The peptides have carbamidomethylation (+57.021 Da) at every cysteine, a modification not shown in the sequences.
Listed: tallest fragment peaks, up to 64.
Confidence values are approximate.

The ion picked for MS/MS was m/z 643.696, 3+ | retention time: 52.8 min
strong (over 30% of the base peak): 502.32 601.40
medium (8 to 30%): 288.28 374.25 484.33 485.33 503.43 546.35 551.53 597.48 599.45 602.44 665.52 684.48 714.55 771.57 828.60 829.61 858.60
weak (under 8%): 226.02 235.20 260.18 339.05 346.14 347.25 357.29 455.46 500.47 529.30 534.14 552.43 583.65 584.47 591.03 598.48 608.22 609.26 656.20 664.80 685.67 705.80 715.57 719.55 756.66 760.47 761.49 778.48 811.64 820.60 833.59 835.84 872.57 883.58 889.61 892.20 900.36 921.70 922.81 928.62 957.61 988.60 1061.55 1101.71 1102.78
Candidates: {"IRTIISSSNENLVQNLK": "high"}
Formula: C82H145N25O28; Calculated monoisotopic mass: 1928.0691 Da; Intensity explained: 65%; Protein match: Uncharacterized protein (LOC114117619, A0AC11D390); Species: Ovis aries; Precursor neutral mass: 1928.066 Da
Peak annotations: [(260.18, "y2"), (357.29, "y3-NH3"), (374.25, "y3"), (484.33, "b4 or y4-H2O"), (502.32, "y4"), (503.43, "y4 isotope"), (551.53, "b10++"), (597.48, "b5"), (598.48, "b5 isotope"), (599.45, "b11-H2O++"), (601.40, "y5"), (602.44, "y5 isotope"), (684.48, "b6"), (685.67, "b6 isotope"), (714.55, "y6"), (715.57, "y6 isotope"), (771.57, "b7"), (778.48, "b14++"), (828.60, "y7"), (829.61, "y7 isotope"), (858.60, "b8"), (892.20, "b16++"), (957.61, "y8"), (1101.71, "b10")]

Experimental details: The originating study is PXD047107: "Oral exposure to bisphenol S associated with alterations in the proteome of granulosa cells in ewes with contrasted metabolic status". This sample is of Ovis aries origin. Experimental condition: strain: Ile-de-France; material: granulosa cells from preovulatory follicles; fraction: gel band 3. Digestion enzyme: trypsin. Which instrument? LTQ Orbitrap Velos. Fragment masses are of low resolution, good to about 0.5 m/z.